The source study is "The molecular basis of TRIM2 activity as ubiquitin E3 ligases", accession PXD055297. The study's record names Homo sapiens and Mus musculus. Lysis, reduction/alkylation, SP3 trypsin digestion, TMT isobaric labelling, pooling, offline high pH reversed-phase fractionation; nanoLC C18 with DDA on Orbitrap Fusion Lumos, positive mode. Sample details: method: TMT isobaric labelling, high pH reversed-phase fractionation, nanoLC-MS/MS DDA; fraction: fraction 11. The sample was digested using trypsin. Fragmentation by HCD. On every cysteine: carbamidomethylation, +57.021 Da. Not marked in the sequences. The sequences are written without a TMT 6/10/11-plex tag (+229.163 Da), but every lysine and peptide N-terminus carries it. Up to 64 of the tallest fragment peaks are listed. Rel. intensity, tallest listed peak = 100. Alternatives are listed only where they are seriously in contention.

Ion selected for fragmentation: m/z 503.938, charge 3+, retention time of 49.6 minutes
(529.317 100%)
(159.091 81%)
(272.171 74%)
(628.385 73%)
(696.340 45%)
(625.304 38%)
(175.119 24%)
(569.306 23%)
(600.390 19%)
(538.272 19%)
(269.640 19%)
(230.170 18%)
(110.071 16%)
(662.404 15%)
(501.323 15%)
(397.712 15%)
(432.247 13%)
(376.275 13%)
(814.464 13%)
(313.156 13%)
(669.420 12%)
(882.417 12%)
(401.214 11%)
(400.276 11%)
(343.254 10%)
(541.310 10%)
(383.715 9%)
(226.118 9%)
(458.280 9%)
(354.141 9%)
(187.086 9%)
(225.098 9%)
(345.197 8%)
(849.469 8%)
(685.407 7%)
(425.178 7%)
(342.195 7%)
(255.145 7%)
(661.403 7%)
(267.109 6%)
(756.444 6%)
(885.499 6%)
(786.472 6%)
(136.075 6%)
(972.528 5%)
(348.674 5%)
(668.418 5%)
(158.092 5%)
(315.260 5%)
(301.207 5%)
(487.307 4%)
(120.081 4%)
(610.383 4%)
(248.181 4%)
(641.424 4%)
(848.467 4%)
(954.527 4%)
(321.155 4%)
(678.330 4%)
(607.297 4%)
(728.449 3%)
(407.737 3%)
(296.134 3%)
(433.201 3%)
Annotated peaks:
- y(1) +R, 175.12
- y(2) +P, 272.17
- y(3) +E, 401.21
- y(4) +H, 538.27
- y(4)++, 269.64
- y(5) +S, 625.30
- y(5)++, 313.16
- y(6) +A, 696.34
- y(6)++, 348.67
- y(7) +W, 882.42
- b(1) +I, 343.25
- b(2) +G, 400.28
- b(3) +E, 529.32
- b(4) +V, 628.39
- b(5) +W, 814.46
- b(6) +A, 885.50
- b(7) +S, 972.53
- y(1)-NH3, 158.09
- y(2)-NH3, 255.15
- y(5)-H2O, 607.30
- y(6)-H2O, 678.33
- y(7)-NH3++, 433.20
- b(7)-H2O, 954.53
- a(1), 315.26
- a(3), 501.32
- a(4), 600.39
- a(5), 786.47
- internal-SH, 225.10
- internal-HE, 267.11
- internal-ASH, 296.13
- internal-SHE, 354.14
- internal-ASHE, 425.18
- Imm-H, 110.07
- Imm-W, 159.09
- tag ion, 230.17
Suggested sequence: IGEVWASHEPR (firm)
Chemical formula: C65[13C]4H105N18[15N]O19
Calculated monoisotopic mass: 1508.7939 Da
Intensity explained: 75%
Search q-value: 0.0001
Protein: Protein ELYS (Ahctf1, Q8CJF7)
Position in protein: 1062-1072
Protein's organism: Mus musculus
Measured neutral mass: 1508.792 Da
Order not shown by the fragments: none